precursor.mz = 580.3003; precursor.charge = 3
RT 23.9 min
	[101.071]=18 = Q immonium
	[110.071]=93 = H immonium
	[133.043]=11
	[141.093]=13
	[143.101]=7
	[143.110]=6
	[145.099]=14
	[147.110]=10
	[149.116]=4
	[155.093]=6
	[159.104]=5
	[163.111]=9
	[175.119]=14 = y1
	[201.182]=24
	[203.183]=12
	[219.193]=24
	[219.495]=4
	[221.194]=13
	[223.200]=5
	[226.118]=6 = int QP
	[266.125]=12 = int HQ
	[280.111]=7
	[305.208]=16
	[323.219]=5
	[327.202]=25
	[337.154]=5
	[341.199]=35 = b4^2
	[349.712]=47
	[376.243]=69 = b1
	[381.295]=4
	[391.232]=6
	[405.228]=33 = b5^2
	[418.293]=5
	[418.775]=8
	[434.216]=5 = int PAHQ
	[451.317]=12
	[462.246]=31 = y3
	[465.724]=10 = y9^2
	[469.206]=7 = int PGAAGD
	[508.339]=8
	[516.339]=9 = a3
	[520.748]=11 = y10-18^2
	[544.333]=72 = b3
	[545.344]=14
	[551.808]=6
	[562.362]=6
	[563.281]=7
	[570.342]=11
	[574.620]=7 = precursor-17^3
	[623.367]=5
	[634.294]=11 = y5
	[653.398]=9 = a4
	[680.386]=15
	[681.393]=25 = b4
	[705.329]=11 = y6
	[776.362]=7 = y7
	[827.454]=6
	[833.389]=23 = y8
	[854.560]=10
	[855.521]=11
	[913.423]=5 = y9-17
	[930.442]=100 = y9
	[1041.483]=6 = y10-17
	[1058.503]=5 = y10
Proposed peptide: [iTRAQ8plex]-APAHQPGAAGDWTR
Assignment confidence: confident
Mods: an iTRAQ 8-plex tag on the N-terminus
Chemical formula: C69[13C]7H115N24[15N]O22
Bonds covered: 10 of 13
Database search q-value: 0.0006
Termini: one end was not made by the enzyme
Order not fixed by the main ion series: P2-A3, G10-D11, W12-T13

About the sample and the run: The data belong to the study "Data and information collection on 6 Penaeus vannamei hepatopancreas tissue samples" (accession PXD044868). Sample from Penaeus vannamei. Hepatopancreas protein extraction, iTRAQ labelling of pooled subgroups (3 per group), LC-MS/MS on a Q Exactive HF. The sample: material: hepatopancreas; treatment: white spot syndrome virus infection; time: 12 h post infection. The peptides come from proteins digested with trypsin. MS/MS acquired on Q Exactive HF.